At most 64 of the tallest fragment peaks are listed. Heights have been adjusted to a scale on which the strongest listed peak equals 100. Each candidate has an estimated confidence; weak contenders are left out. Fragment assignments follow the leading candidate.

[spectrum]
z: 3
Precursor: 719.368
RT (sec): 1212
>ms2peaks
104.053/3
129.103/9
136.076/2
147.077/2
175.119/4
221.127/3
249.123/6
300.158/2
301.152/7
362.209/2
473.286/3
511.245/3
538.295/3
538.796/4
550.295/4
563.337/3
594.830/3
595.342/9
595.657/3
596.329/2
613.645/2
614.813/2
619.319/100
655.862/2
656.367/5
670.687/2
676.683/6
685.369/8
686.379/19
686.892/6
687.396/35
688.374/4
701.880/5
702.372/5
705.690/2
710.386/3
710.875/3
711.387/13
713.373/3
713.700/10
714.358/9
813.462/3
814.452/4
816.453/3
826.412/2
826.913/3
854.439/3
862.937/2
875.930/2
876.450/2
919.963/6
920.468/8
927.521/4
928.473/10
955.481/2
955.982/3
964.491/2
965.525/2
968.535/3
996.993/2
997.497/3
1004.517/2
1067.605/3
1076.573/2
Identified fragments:
147.077	y1 +Q
301.152	y3 +PG
685.369	y6 +RLD
928.473	y8 +WG
550.295	b10 2+
614.813	b11 2+ +E
511.245	y5-H2O
826.412	y14-NH3 2+
875.930	y15-NH3 2+
1004.517	y18-NH3 2+
919.963	b16-NH3 2+
996.993	b18-NH3 2+
713.373	precursor-H2O 3+
713.700	precursor-NH3 3+
104.053	imm. M
826.913	y14-NH3 2+ isotope
920.468	b16-NH3 2+ isotope
997.497	b18-NH3 2+ isotope
Likeliest peptide: MGSIVRNQGREWGRLDPGQ
Conf.: 90%
Alternative assignments: none
Mods: none | Chemical formula: C90H146N32O28S | Explained intensity: 20% | Backbone bonds with an ion: 5 of 18 | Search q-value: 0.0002 | Species: Acididesulfobacillus acetoxydans | Stretches of unproven order: M1-R10, W12-G13, R14-D16, P17-G18

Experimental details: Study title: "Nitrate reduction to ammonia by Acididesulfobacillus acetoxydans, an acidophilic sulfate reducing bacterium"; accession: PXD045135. Organism: Acididesulfobacillus acetoxydans. Sample details: strain: DSM 29876; material: cells; medium: anoxic basal medium with glycerol and yeast extract; time: mid-exponential phase; treatment: sulfate as electron acceptor (20 mM sulfate). The digesting enzyme was trypsin. The spectra come from Orbitrap Exploris 480, and fragmentation was by HCD.